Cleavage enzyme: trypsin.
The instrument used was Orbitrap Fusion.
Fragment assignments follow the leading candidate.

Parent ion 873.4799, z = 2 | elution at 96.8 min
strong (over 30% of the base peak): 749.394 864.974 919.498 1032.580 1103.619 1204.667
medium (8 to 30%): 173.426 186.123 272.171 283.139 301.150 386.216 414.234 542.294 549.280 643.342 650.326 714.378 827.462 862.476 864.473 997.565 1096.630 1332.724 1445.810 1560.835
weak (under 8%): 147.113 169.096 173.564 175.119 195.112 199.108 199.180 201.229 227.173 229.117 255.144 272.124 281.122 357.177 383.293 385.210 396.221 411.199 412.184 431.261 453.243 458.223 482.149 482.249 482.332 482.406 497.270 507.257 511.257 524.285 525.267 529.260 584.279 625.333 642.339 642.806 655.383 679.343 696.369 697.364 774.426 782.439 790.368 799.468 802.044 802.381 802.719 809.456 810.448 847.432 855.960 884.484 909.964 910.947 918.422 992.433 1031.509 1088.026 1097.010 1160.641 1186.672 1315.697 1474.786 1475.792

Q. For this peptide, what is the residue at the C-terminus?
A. Arginine, i.e. R.

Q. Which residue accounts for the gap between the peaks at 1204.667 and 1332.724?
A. The separation is 128.057, consistent with glutamine (Q) at residue mass 128.059.

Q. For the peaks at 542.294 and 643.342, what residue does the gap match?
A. The residue mass of threonine (T) is 101.048, which matches the gap of 101.048.

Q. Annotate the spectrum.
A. y1 +R (175.119), y2 +P (272.171), y3 +N (386.216), y4 +Y (549.280), y5 +T (650.326), y6 +V (749.394), y7 +I (862.476), y8 +G (919.498), y9 +L (1032.580), y10 +A (1103.619), y11 +T (1204.667), y12 +Q (1332.724), y13 +L (1445.810), y14 +D (1560.835), b2 +GK (186.123), b3 +D (301.150), b4 +L (414.234), b5 +Q (542.294), b6 +T (643.342), b7 +A (714.378), b8 +L (827.462), b9 +G (884.484), b10 +I (997.565), b11 +V (1096.630), b14 +TYN (1474.786), y2-NH3 (255.144), y12-NH3 (1315.697), b2-NH3 (169.096), b3-H2O (283.139), b4-H2O (396.221), b5-H2O (524.285), b5-NH3 (525.267), b6-H2O (625.333), b7-H2O (696.369), b8-H2O (809.456), a8 (799.468), precursor-H2O^2 (864.473), precursor-NH3^2 (864.974), DL internal (229.117), DLQ internal (357.177), DLQT internal (458.223), b14 13C (1475.792)

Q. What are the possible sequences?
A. GKDLQTALGIVTYNPR - secure, 99%

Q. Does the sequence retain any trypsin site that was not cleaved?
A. Missed cleavages: 1; C-terminal to K2.